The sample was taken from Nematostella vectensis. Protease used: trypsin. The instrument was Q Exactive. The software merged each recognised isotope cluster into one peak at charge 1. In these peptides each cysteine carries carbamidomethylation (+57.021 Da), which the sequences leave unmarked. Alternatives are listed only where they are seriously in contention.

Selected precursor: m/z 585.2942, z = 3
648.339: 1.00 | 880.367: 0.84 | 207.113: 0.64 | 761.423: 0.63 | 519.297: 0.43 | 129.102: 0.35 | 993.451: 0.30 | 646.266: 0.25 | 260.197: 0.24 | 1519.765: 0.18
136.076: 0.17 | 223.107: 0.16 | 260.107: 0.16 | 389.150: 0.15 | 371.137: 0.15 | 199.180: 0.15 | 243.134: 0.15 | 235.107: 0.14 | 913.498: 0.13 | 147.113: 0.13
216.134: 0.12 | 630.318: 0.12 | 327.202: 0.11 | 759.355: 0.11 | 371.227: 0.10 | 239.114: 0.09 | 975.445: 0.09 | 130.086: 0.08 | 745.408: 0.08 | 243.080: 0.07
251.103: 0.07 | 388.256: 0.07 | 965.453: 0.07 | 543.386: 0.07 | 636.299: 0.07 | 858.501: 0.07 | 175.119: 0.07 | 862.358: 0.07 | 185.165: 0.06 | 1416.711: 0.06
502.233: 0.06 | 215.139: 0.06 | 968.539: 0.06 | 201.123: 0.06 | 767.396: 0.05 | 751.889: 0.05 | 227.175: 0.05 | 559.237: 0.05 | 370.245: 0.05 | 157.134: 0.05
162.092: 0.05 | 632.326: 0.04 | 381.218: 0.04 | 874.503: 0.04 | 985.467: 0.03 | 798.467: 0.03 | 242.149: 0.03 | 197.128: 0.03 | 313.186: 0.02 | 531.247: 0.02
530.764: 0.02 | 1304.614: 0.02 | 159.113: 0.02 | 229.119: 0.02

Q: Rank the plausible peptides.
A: SFSKGEEDLLEMQIK (confidence 99%)

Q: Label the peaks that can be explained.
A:
* 129.102 = y1-H2O
* 130.086 = y1-NH3
* 147.113 = y1
* 199.180 = int(LL-CO)
* 201.123 = int(DL-CO)
* 207.113 = a2
* 215.139 = int(LE-CO)
* 216.134 = int(SK)
* 227.175 = int(LL)
* 229.119 = int(DL)
* 235.107 = b2
* 242.149 = int(QI)
* 243.134 = int(LE)
* 260.107 = int(MQ)
* 260.197 = y2
* 370.245 = y3-H2O
* 371.137 = int(EMQ-H2O)
* 371.227 = y3-NH3
* 381.218 = y6^2+
* 388.256 = y3
* 389.150 = int(EMQ)
* 502.233 = int(LEMQ)
* 519.297 = y4
* 636.299 = b6
* 648.339 = y5
* 761.423 = y6
* 862.358 = b8-H2O
* 874.503 = y7
* 880.367 = b8
* 965.453 = a9
* 975.445 = b9-H2O
* 993.451 = b9
* 1519.765 = y13

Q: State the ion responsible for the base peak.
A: The ion y5 gives the peak at m/z 648.339; it corresponds to the last 5 residues (EMQIK), charge 1+.

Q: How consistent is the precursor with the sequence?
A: +0.2 ppm, based on a calculated m/z of 585.2941.

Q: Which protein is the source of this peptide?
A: T-complex protein 1 subunit theta (NEMVEDRAFT_v1g244189, A7SBU6), residues 266 to 280.